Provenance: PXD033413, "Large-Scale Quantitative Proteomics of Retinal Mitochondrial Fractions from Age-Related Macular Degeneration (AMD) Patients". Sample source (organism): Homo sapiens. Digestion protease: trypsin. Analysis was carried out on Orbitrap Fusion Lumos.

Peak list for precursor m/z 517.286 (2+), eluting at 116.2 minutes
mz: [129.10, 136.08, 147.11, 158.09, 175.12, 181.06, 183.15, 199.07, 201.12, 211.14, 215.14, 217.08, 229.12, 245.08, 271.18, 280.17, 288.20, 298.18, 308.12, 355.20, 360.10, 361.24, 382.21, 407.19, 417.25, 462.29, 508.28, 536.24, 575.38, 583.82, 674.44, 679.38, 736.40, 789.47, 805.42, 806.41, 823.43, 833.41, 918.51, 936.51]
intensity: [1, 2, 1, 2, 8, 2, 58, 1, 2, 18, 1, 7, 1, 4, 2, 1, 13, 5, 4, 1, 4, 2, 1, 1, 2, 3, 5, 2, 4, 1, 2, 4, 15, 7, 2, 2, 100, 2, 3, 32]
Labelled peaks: 175.12 (y1 +R), 288.20 (y2 +L), 417.25 (y3 +E), 679.38 (y5 +YV), 736.40 (y6 +G), 823.43 (y7 +S), 936.51 (y8 +L), 211.14 (b2 +PL), 298.18 (b3 +S), 355.20 (b4 +G), 158.09 (y1-17), 271.18 (y2-17), 805.42 (y7-18), 918.51 (y8-18), 280.17 (b3-18), 183.15 (a2), 508.28 (precursor-18^2+), 201.12 (int(LS)), 229.12 (int(VE)), 308.12 (int(SGY)), 407.19 (int(SGYV)), 136.08 (Imm-Y)
Match: PLSGYVELR
P(correct): 0.99
Elemental formula: C47H76N12O14; Intensity explained: 85%; Bond coverage: 7 of 8; From protein: NADH dehydrogenase [ubiquinone] iron-sulfur protein 3, mitochondrial (NDUFS3, O75489); Measured neutral mass: 1032.557 Da; Peptide ends: one end was not made by the enzyme